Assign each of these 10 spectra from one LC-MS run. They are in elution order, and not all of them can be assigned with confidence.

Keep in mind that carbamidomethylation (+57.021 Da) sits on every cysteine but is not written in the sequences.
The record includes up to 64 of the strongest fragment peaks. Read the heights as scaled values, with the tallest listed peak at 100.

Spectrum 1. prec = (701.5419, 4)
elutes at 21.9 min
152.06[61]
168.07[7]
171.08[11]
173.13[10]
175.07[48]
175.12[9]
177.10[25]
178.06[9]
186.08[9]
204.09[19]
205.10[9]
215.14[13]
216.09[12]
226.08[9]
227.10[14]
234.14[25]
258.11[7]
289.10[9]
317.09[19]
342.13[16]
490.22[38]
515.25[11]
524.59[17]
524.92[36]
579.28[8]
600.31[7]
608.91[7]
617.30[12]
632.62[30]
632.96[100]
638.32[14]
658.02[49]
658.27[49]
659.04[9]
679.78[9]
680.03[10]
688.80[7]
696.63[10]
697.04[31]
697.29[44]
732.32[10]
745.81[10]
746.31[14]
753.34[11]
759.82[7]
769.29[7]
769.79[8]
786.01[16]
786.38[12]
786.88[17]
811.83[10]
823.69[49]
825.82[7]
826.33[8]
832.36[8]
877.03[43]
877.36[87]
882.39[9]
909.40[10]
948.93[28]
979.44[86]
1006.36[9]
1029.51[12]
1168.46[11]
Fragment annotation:
  175.07 b2
  234.14 y2
  317.09 b3-H2O
  342.13 int. PED
  490.22 y9++
  608.91 b16+++
  638.32 y6
  658.02 y23++++
  658.27 y23++++ isotope
  679.78 y24++++
  680.03 y24++++ isotope
  697.04 p-H2O++++
  697.29 p-NH3++++
  753.34 y7
  823.69 y22+++
  877.03 y23+++
  877.36 y23+++ isotope
  882.39 y8
  979.44 y9
Putative peptide: SSCN[Deamidated]GTCGDREDKENIPEDSSMVSK
Reliability: uncertain
Could also be: SSCNGTCGDREDKEN[Deamidated]IPEDSSMVSK (outside chance)
Too few site-determining ions to place the modification firmly.

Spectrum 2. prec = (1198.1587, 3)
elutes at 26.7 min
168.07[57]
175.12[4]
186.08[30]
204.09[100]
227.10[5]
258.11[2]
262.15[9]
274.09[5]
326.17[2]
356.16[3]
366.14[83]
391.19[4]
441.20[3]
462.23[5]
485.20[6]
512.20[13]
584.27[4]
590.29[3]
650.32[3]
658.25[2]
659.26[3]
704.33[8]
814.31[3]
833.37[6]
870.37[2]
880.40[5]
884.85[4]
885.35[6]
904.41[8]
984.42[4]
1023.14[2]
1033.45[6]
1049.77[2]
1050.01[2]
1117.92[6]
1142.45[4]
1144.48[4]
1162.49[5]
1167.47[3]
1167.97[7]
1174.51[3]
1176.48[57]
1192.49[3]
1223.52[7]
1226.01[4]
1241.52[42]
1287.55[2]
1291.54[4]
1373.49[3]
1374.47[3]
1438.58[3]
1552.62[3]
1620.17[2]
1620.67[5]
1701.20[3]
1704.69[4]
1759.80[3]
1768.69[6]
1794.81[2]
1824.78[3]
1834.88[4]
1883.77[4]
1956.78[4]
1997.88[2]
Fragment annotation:
  175.12 y1
  258.11 b2
  262.15 y2
  326.17 int. PEV
  356.16 int. PSGN
  391.19 y3
  441.20 int. PEVN[Deamidated]
  462.23 y4
  485.20 int. PSGNE
  584.27 int. PSGNEV
  590.29 y5
  704.33 y6
  833.37 y7
  884.85 y15++
  885.35 y15++ isotope
  904.41 y8
  1033.45 y9
  1142.45 b12
  1144.48 y10-H2O
  1162.49 y10
  1167.47 y21-H2O++
  1167.97 y21-NH3++
  1176.48 y21++
  1192.49 p-NH3+++
  1223.52 b13-H2O
  1226.01 y22++
  1241.52 b13
  1291.54 y11
  1438.58 y12
  1552.62 y13
  1704.69 y15-CH4SO
  1768.69 y15
  1824.78 b19
Putative peptide: QEPEVN[Deamidated]GGSGDAVPSGNEVSENM[Oxidation]EEEAENQAESR
Reliability: probable
Could also be: none in contention

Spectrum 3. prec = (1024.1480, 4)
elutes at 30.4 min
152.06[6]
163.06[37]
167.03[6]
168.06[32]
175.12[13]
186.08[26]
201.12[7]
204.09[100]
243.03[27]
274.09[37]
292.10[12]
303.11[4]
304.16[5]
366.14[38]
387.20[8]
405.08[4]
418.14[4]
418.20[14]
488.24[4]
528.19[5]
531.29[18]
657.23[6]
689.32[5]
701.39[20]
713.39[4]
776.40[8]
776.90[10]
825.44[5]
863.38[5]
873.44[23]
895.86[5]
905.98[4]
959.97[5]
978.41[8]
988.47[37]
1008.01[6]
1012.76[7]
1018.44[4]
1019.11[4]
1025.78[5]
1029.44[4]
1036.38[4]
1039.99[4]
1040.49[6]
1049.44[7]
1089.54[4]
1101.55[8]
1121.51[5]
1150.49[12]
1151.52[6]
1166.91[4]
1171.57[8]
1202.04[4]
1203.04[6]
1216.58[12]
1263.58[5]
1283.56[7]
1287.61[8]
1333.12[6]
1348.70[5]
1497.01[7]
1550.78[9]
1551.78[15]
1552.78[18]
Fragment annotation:
  175.12 y1
  303.11 int. ACA
  304.16 y2
  418.14 int. DACA
  418.20 y3
  531.29 y4
  701.39 y6
  873.44 y8
  988.47 y9
  1101.55 y10
  1166.91 b20++
  1216.58 y11
  1287.61 y12
  1497.01 b27++
Putative peptide: CDNCPYNHNPDQADTDNN[Deamidated]GEGDACAADIDGDGILNER
Reliability: uncertain
Could also be: CDN[Deamidated]CPYNHNPDQADTDNNGEGDACAADIDGDGILNER (outside chance); CDNCPYNHN[Deamidated]PDQADTDNNGEGDACAADIDGDGILNER (outside chance); CDNCPYNHNPDQADTDN[Deamidated]NGEGDACAADIDGDGILNER (outside chance)
Too few site-determining ions to place the modification firmly.

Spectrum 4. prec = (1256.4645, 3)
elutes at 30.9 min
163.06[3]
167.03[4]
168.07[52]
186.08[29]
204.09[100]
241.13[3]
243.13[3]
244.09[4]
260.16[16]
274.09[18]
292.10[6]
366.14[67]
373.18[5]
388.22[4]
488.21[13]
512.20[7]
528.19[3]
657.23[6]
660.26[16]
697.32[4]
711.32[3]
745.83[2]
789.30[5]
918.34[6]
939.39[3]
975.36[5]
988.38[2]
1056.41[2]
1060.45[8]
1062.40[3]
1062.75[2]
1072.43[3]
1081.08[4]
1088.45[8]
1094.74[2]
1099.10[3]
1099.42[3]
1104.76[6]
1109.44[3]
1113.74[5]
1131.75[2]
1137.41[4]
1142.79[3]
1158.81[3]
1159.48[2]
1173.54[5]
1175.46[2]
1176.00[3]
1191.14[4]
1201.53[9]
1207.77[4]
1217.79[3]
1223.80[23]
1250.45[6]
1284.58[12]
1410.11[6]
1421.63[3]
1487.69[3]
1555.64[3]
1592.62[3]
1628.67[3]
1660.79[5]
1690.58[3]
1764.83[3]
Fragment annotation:
  241.13 b2-NH3
  243.13 y2-NH3
  244.09 int. DGA
  260.16 y2
  373.18 b3
  388.22 y4
  488.21 b4
  660.26 b6
  711.32 b13-H3PO4++
  789.30 b7
  918.34 b8
  975.36 b9
  988.38 b17-H3PO4++
  1060.45 a10
  1088.45 b10
  1109.44 b19-H3PO4++
  1173.54 a11
  1201.53 b11
  1223.80 p-H3PO4+++
  1250.45 p-H2O+++
  1421.63 b13-H3PO4
  1690.58 b28++
Putative peptide: TRDDGDEEGLLT[Phospho]HS[Phospho]EEELEHS[Phospho]QDTDADDGALQ
Reliability: uncertain
Could also be: TRDDGDEEGLLT[Phospho]HS[Phospho]EEELEHSQDT[Phospho]DADDGALQ (uncertain)
Too few site-determining ions to place the modification firmly.

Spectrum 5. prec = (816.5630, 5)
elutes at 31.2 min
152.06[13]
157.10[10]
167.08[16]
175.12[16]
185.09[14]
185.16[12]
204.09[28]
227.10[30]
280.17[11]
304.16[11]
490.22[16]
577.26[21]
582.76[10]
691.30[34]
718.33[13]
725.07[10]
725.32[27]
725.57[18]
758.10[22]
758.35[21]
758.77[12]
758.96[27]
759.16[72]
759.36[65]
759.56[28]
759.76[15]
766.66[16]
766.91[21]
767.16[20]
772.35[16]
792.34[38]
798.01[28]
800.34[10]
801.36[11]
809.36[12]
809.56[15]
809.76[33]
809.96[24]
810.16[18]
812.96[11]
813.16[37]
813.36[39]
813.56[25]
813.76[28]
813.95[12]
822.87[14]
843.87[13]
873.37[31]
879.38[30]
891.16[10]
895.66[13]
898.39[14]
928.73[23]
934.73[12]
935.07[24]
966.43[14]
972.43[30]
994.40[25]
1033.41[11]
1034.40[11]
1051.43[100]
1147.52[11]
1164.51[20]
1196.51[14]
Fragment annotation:
  175.12 y1
  304.16 y2
  490.22 y4
  577.26 y5
  582.76 y11++
  691.30 y6
  792.34 y7
  798.01 b19+++
  812.96 p-H2O^5
  813.16 p-NH3^5
  813.36 p-NH3^5 isotope
  813.56 p-NH3^5 2nd isotope
  813.76 p-NH3^5 3rd isotope
  873.37 b21+++
  879.38 y8
  934.73 b23+++
  935.07 b23+++ isotope
  972.43 b24+++
  994.40 y9
  1033.41 y10-H2O
  1034.40 y10-NH3
  1051.43 y10
  1147.52 b19-H3PO4++
  1164.51 y11
  1196.51 b19++
Putative peptide: EDSCHRLS[Phospho]PVKGEFHQEFQPEPSLLGDSTNSGEER
Reliability: favoured
Could also be: EDS[Phospho]CHRLSPVKGEFHQEFQPEPSLLGDSTNSGEER (outside chance)
Too few site-determining ions to place the modification firmly.

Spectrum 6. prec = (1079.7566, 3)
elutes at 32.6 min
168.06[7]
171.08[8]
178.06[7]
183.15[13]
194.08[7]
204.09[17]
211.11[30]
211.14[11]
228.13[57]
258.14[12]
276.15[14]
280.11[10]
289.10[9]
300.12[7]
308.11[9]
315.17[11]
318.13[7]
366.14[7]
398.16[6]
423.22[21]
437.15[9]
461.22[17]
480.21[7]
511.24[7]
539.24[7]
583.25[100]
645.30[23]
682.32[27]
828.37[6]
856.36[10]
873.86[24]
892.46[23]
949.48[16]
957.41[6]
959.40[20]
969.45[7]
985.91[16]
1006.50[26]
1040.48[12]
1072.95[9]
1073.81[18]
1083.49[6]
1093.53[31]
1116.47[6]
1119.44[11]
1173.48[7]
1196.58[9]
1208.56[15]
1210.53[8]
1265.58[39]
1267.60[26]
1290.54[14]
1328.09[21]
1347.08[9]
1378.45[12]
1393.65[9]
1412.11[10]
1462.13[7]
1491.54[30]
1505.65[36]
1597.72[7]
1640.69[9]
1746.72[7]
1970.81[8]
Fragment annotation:
  461.22 y4
  480.21 y9++
  645.30 y6
  873.86 y15++
  959.40 y9
  985.91 y17++
  1119.44 y10
  1378.45 b11
  1491.54 b12
  1970.81 y17
Putative peptide: CNVCECHSGYQ[Ammonia-loss]LPLCQECPGCPSPCGK
Reliability: outside chance
Could also be: CN[Ammonia-loss]VCECHSGYQLPLCQECPGCPSPCGK (outside chance)
Too few site-determining ions to place the modification firmly.

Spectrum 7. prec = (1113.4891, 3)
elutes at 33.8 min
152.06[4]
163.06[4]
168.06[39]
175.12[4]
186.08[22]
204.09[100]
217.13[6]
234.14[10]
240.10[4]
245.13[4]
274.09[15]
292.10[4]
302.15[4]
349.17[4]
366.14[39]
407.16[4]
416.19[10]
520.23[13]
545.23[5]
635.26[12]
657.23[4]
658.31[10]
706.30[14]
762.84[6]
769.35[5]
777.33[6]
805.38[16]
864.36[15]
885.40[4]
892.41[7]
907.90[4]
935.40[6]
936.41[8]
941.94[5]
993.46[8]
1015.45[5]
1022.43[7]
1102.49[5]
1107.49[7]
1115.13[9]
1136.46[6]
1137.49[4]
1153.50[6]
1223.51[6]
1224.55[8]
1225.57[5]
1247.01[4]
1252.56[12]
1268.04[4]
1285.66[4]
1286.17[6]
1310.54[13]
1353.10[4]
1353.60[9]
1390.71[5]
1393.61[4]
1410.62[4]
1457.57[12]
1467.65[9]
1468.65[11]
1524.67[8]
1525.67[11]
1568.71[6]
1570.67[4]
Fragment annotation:
  217.13 int. PF-CO
  234.14 y2
  245.13 int. PF
  302.15 int. GPF
  349.17 y3
  416.19 b4
  520.23 y5
  545.23 b5
  635.26 y6
  658.31 b6
  706.30 y7
  762.84 b14++
  777.33 y8
  805.38 b7
  864.36 y9
  892.41 b8
  907.90 y18++
  935.40 y10
  936.41 y19++
  993.46 b9
  1022.43 y11
  1107.49 p-H2O+++
  1153.50 b10
  1223.51 y13
  1252.56 b11
  1310.54 y14
  1353.60 b12
  1457.57 y15
  1467.65 b13
  1468.65 b13 isotope
  1524.67 b14
  1525.67 b14 isotope
  1570.67 y16
Putative peptide: RGSDELFSTCVTNGPFIM[Oxidation]SSNSASAAN[Deamidated]GNDSK
Reliability: secure
Could also be: none in contention

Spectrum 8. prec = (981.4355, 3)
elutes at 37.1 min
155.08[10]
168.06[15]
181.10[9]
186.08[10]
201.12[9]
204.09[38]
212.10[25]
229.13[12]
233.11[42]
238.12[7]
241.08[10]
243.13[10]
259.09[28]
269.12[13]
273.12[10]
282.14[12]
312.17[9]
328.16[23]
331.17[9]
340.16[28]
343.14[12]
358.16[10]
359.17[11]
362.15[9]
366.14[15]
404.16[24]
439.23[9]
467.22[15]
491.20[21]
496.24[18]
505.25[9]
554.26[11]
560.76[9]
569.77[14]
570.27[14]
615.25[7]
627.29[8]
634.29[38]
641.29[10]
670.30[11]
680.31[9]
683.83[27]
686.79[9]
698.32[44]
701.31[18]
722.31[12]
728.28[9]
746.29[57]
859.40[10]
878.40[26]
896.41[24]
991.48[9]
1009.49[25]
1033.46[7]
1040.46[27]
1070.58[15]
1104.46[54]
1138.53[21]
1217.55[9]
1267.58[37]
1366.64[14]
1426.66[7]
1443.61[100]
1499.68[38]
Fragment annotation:
  212.10 int. PGG
  233.11 y2
  269.12 int. PGGG
  273.12 b4
  282.14 int. PPS
  340.16 int. PGGGA
  343.14 int. GGMP
  358.16 int. EEV
  359.17 int. PGGF
  362.15 y3
  404.16 b5
  467.22 int. PPSGGA
  491.20 y4
  570.27 int. PTIEE
  615.25 b8
  728.28 b9-H2O
  746.29 b9
  859.40 y8
  1033.46 y10
  1104.46 b13
  1443.61 b18
  1499.68 y16
Putative peptide: SAGGMPGGMPGGFPGGGAPPSGGASSGPTIEEVD
Reliability: probable
Could also be: none in contention

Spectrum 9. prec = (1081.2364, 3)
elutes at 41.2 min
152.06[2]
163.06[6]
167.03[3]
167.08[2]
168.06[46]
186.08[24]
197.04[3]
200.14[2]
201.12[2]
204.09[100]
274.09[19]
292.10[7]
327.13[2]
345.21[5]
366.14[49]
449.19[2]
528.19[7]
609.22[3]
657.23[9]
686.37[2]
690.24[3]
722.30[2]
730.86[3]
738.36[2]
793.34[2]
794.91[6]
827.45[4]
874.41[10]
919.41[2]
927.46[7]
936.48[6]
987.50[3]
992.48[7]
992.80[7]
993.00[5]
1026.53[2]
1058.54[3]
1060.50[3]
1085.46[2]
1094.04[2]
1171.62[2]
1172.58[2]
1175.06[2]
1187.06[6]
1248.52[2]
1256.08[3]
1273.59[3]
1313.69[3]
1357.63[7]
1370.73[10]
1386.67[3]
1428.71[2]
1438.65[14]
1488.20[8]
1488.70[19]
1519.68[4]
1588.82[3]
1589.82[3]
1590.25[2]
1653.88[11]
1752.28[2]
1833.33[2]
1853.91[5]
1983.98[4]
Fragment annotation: nothing assigned
Putative peptide: no peptide assigned

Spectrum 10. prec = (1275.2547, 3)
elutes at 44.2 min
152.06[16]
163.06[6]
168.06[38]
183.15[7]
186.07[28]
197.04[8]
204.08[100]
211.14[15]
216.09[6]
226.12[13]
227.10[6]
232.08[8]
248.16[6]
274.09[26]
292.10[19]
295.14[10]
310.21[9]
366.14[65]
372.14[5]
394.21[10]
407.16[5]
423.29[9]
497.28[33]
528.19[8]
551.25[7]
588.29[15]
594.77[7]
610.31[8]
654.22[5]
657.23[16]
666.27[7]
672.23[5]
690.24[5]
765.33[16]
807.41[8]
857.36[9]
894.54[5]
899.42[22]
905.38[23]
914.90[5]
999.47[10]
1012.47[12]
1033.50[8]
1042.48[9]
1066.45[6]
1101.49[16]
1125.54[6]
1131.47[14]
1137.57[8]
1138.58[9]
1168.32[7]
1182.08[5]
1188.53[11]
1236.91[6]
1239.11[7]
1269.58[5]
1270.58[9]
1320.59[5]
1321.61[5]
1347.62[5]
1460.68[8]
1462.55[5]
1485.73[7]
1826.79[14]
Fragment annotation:
  204.08 b4-H2O++
  310.21 int. PIV
  407.16 b4-H2O
  423.29 int. IPIV
  497.28 y4
  610.31 int. PPSITN
  654.22 b6-H2O
  672.23 b6
  807.41 y8-H3PO4
  857.36 b16++
  905.38 y8
  999.47 y18++
  1033.50 y10-H3PO4
  1066.45 b10
  1131.47 y10
  1269.58 p-NH3+++
  1320.59 y24-NH3++
  1826.79 b17
Putative peptide: EHASSCPPSITNSMVDIPIVLINGCPEPGSS[Phospho]PPQR
Reliability: uncertain
Could also be: EHASSCPPSITNSMVDIPIVLINGCPEPGS[Phospho]SPPQR (outside chance)
Too few site-determining ions to place the modification firmly.

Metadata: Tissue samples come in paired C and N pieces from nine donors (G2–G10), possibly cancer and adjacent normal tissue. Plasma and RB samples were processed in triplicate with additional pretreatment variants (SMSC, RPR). Protein cleavage by trypsin. Fragmentation technique: HCD.